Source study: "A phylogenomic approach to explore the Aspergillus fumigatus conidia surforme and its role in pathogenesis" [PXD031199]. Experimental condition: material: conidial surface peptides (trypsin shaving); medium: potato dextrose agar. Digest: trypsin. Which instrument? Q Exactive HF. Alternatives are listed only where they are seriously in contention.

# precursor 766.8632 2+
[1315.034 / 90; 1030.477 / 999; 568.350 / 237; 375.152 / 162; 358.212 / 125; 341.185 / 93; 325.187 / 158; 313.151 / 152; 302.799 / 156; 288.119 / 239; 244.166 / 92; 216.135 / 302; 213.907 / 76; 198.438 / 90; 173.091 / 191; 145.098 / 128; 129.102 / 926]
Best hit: TADSKPSNDEELAR, probable, 90%
Monoisotopic mass: 1531.7114 Da; Explained intensity: 48%; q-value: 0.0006; Order not fixed by the main ion series: T1-A2, P6-R14
Identified fragments: 1030.477: y9; 173.091: b2; 288.119: b3; 375.152: b4; 145.098: a2; 216.135: internal SK